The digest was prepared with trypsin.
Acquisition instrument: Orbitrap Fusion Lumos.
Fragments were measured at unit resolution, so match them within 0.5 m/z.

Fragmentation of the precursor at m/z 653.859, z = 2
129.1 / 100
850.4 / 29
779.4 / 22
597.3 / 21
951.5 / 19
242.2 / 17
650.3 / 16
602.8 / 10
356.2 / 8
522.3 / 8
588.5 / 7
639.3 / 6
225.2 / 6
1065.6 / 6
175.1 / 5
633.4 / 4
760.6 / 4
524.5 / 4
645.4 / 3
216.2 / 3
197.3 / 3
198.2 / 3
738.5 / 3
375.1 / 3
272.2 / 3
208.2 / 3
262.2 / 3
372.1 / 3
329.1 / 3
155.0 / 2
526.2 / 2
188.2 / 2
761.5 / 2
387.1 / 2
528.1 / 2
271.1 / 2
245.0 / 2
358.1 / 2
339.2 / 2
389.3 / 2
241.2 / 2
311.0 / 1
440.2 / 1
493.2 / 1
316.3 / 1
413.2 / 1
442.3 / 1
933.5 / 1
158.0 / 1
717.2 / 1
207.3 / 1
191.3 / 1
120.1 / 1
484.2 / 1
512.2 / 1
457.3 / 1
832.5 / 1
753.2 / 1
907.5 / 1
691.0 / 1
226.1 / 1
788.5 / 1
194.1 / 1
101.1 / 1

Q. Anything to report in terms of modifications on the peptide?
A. No.

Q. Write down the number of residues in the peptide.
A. It contains 11 residues.

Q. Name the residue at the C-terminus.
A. Arginine [R].

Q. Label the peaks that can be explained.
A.
y1 +R 175.1
y2 +S 262.2
y3 +L 375.1
y4 +F 522.3
y5 +Q 650.3
y6 +E 779.4
y7 +A 850.4
y8 +T 951.5
y9 +N 1065.6
y10 2+ +K 597.3
b2 +LK 242.2
b3 +N 356.2
y5-NH3 633.4
b2-NH3 225.2
b6-H2O 639.3

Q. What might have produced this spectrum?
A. LKNTAEQFLSR, probability 99%

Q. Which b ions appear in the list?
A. b2 and b3.

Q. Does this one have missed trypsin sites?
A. After K2; 1 in total.

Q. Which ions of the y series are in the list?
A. y1, y2, y3, y4, y5, y6, y7, y8, y9 and y10.

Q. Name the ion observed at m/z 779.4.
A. Assignment for m/z 779.4: y6, i.e. the last 6 residues (EQFLSR), charge 1+.